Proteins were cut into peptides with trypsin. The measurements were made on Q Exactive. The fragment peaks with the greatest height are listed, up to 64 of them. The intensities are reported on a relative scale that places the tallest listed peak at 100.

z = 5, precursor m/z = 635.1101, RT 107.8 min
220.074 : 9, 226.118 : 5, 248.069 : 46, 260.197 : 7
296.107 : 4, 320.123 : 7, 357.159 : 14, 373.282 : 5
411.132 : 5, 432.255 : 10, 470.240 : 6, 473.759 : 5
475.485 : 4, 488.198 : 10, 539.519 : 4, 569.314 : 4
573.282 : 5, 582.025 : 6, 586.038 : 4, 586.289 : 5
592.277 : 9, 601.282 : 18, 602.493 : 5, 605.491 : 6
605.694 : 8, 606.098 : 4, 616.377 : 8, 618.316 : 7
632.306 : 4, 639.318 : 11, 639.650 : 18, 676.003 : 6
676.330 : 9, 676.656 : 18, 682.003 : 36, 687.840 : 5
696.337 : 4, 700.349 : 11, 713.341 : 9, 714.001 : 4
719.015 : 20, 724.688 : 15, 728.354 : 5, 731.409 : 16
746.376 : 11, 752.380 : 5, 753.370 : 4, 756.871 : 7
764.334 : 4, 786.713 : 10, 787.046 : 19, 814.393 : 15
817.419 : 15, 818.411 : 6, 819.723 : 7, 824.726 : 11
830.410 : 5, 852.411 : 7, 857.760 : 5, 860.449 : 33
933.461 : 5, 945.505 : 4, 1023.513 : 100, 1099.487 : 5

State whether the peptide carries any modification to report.
No reportable modification.

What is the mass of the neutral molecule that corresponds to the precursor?
That works out to 3170.514 Da: (m/z − 1.00728) × 5.

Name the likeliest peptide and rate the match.
MPQMIVNWQQQQRENWEKAQADKER, probability 99%

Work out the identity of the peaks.
357.159 -> b3 | 432.255 -> y3 | 470.240 -> int. PQMI | 488.198 -> b4 | 569.314 -> int. PQMIV | 601.282 -> b5 | 618.316 -> y5 | 639.318 -> y15^3 | 639.650 -> y15^3 isotope | 682.003 -> y16^3 | 687.840 -> y11^2 | 700.349 -> b6 | 724.688 -> y17^3 | 746.376 -> y6 | 786.713 -> y18^3 | 787.046 -> y18^3 isotope | 814.393 -> b7 | 817.419 -> y7 | 824.726 -> y19^3 | 830.410 -> y13^2 | 945.505 -> y8
Likely also present: SC(cam)YEDGWLIK, 2+, precursor 635.79. Ions: 248.069 -> b2 | 260.197 -> y2 | 373.282 -> y3 | 411.132 -> b3 | 616.377 -> y5 | 731.409 -> y6 | 860.449 -> y7 | 1023.513 -> y8